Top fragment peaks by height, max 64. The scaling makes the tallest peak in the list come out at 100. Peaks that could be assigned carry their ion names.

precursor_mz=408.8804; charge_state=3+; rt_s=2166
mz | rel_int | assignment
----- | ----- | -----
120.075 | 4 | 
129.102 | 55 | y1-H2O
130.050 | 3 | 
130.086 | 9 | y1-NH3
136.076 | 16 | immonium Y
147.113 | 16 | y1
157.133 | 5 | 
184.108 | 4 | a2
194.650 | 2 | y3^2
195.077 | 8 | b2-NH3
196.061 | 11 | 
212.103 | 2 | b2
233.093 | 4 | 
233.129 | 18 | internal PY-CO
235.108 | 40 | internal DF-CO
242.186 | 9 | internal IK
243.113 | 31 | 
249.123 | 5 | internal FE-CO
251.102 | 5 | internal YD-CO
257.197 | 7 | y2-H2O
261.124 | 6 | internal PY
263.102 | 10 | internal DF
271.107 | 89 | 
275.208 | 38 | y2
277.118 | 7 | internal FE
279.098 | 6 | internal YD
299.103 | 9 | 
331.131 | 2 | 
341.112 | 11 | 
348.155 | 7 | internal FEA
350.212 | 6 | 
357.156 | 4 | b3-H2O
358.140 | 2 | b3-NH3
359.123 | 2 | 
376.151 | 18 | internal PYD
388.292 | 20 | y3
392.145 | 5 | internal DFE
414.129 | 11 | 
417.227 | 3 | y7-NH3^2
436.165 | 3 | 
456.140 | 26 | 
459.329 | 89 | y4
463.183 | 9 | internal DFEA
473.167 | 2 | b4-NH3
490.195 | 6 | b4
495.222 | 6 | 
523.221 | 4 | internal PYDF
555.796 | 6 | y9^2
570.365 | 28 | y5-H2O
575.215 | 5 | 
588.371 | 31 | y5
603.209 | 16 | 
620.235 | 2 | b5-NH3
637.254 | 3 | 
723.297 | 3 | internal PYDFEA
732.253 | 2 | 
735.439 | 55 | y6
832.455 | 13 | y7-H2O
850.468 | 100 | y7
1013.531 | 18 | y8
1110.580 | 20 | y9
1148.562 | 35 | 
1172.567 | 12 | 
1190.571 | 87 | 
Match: NPYDFEAIKK (confidence 99%)
Chemical formula: C57H85N13O17
Calculated monoisotopic mass: 1223.6186 Da
Precursor error: +0.6 ppm
Explained intensity: 65%
Backbone bonds with an ion: 9 of 9
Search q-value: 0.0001
Protein match: Merozoite surface protein 1 (MSP1, Q8I0U8)
Residues: 1557-1566
Protein's organism: Plasmodium falciparum
Order not fixed by the main ion series: none

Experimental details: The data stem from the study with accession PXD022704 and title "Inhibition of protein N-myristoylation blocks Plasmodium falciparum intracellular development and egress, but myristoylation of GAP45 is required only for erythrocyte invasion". This sample is of Plasmodium falciparum 3D7 origin. Sample conditions: strain: 3D7; material: schizont-stage parasites (saponin-lysed infected erythrocytes); treatment: vehicle (DMSO); time: 11 hours labelling, 34 to 45 hours post-invasion; medium: RPMI 1640 with Albumax II; extract: YnMyr-labelled proteins, neutravidin enriched. Digested with trypsin. The measurements were made on Q Exactive.